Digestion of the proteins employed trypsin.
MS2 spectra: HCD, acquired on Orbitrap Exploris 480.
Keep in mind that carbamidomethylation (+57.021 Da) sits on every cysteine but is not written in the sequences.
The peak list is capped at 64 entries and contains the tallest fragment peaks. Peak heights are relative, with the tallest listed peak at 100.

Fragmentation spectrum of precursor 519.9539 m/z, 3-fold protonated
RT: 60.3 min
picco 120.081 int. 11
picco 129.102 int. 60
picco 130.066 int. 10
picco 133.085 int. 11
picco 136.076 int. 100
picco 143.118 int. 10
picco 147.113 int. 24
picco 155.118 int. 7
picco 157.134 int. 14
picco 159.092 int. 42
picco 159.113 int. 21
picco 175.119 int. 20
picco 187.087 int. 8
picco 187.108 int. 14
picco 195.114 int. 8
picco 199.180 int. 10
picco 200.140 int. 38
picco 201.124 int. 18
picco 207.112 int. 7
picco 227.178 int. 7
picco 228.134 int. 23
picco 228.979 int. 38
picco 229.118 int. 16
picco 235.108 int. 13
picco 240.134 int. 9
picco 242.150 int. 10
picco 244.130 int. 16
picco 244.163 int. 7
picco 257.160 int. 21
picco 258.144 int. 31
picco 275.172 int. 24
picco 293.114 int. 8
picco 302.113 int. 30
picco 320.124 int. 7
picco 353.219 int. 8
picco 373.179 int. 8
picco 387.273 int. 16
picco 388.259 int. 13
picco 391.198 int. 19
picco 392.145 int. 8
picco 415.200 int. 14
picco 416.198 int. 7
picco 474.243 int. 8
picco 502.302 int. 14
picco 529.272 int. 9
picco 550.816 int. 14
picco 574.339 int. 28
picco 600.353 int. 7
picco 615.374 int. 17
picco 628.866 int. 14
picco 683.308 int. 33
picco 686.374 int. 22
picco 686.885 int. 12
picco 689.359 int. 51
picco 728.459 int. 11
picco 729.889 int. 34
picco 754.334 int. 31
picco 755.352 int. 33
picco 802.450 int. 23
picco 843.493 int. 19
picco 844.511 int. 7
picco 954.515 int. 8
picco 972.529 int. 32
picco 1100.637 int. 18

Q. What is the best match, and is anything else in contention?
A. VSDGVKEDLLDLVR
How sure: 0.99

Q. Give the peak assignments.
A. a2 at 159.113, y1 at 175.119, b2 at 187.108, y2-NH3 at 257.160, y3 at 387.273, y4 at 502.302, y9²⁺ at 550.816, y10²⁺ at 600.353, y5 at 615.374, y11²⁺ at 628.866, y12²⁺ at 686.374, y6 at 728.459, y13²⁺ at 729.889, y7 at 843.493, y8-H2O at 954.515, y8 at 972.529, y9 at 1100.637
Probable second peptide in the scan: KDFEYALDWLQK, charge 3, m/z 519.26; its peaks: y1 at 147.113, b2 at 244.130, y2 at 275.172, b3 at 391.198, y4 at 574.339, b5 at 683.308, y5 at 689.359, y6 at 802.450